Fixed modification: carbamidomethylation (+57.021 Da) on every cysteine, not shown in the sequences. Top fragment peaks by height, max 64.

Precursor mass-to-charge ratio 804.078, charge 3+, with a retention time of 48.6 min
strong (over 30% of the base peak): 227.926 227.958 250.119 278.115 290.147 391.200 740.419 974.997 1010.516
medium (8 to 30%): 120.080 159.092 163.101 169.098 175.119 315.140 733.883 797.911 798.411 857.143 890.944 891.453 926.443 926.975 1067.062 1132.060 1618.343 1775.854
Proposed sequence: NYLAPAWGAPWIINNPARDDR
Confidence: 0.90
Competing matches: none
Mods: none; Molecular formula: C110H160N32O30; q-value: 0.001
Peak labels:
* 175.119 = y1
* 290.147 = y2
* 733.883 = y12++
* 797.911 = y14++
* 890.944 = y15++
* 974.997 = y17++
* 1010.516 = y18++
* 1067.062 = y19++
* 278.115 = b2
* 391.200 = b3
* 250.119 = a2
* 169.098 = AP internal
* 159.092 = immonium W
* 798.411 = y14++ 13C
* 891.453 = y15++ 13C

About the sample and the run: Species in the dataset: Mus musculus and Heterocephalus glaber. Sample conditions: extract: in-gel tryptic digest. Proteins were subjected to digestion with trypsin. MS instrument: Orbitrap Exploris 480 | fragmentation: HCD.